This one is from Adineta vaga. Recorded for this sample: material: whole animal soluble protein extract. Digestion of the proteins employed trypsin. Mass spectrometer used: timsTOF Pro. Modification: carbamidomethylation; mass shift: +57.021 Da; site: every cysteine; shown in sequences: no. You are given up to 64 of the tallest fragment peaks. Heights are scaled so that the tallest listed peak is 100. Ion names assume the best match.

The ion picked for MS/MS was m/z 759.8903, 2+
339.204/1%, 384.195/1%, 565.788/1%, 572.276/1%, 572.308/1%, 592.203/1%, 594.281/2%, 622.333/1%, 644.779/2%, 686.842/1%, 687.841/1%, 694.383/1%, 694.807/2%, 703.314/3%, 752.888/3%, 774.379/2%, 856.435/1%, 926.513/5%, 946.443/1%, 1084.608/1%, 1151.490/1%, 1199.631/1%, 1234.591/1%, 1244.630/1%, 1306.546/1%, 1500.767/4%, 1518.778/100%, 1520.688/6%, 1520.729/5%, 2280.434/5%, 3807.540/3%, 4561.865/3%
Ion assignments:
1518.78: precursor
926.51: b8
686.84: b11++
1234.59: y10
Suggested sequence: KRPETNSIWMEK
Match confidence: fairly confident
Modifications: none
Intensity explained: 65%
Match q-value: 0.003
Stretches of unproven order: K1-R2, P3-I8, W9-E11